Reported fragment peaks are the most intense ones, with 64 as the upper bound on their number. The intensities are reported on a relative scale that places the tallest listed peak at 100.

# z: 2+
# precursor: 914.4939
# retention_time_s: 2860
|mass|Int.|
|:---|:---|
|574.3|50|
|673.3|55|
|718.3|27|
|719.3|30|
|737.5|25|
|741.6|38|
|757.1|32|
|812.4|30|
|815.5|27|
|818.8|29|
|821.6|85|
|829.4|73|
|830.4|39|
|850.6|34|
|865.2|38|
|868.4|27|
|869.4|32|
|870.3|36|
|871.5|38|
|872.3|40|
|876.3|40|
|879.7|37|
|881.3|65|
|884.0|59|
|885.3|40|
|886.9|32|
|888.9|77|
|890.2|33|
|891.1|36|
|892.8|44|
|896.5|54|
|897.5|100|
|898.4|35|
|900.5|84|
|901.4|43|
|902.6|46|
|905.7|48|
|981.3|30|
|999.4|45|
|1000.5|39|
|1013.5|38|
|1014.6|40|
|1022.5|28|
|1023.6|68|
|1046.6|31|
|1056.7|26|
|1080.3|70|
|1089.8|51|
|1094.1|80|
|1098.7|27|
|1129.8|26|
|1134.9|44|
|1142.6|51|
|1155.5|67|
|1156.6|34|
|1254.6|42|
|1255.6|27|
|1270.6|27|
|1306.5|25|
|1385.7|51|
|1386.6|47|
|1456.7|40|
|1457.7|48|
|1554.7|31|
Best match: SVGKANEELAGVVAEVQK (secure, 99%)
Modified residues: none; Chemical formula: C78H134N22O28; Calculated monoisotopic mass: 1826.9738 Da; Mass error: -0.3 ppm; Intensity explained: 36%; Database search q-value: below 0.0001; Species: Mus musculus
Explained peaks: 574.3 = y5; 673.3 = y6; 812.4 = y8-NH3 or y16-H2O^2+; 815.5 = b8; 821.6 = y16^2+; 829.4 = y8; 830.4 = y8 isotope; 900.5 = y9; 901.4 = y9 isotope; 905.7 = parent-H2O^2+; 999.4 = b10; 1013.5 = y10; 1056.7 = b11; 1142.6 = y11; 1155.5 = b12; 1156.6 = b12 isotope; 1254.6 = b13; 1255.6 = b13 isotope; 1385.7 = y13; 1386.6 = y13 isotope; 1456.7 = y14

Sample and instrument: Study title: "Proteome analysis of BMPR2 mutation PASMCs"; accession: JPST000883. Organism: Mus musculus. Recorded for this sample: material: pulmonary artery smooth muscle cells; genotype: BMPR2 mutant, PERK conditional knockout; treatment: hypoxia. The peptides result from digestion with trypsin. The experiment used Orbitrap Fusion ETD as its mass spectrometer. Fragment tolerance: 0.5 m/z.